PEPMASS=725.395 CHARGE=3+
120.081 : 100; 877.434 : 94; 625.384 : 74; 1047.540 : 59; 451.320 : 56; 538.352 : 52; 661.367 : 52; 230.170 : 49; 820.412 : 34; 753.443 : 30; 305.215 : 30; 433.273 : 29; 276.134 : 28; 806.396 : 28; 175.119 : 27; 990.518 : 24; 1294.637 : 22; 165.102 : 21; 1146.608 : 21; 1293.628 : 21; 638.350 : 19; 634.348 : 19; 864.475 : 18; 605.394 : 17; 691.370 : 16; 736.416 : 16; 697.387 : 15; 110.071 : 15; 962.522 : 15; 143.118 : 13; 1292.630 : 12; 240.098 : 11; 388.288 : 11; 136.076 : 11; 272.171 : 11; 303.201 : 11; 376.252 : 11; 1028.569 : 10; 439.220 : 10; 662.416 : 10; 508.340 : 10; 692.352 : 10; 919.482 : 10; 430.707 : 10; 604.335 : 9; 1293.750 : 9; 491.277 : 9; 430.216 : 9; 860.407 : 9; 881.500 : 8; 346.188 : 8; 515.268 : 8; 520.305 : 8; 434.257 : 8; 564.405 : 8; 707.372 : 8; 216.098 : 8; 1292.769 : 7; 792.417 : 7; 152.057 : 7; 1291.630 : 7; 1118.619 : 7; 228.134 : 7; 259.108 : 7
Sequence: (tmtpro)-QSNGEGIGVFQQSSK(tmtpro)
Estimated probability: 0.99
Other contenders: none in contention
Molecular formula: C81[13C]14H154N22[15N]4O31
Calculated monoisotopic mass: 2173.1624 Da
Bond coverage: 14 of 14
Stretches of unproven order: none
Fragment ions:
mz,ion
120.081,imm F
216.098,int. QS
228.134,int. GIG
276.134,int. FQ
305.215,tag ion
433.273,b1
451.320,y1
520.305,b2
538.352,y2
625.384,y3
634.348,b3
691.370,b4
736.416,y4-NH3
753.443,y4
792.417,a5
820.412,b5
860.407,b6-NH3
864.475,y5-NH3
877.434,b6
881.500,y5
962.522,a7
990.518,b7
1028.569,y6
1047.540,b8
1118.619,a9
1146.608,b9

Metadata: The origin of the sample is Homo sapiens. Digested with trypsin. Instrument: Orbitrap Exploris 480, HCD.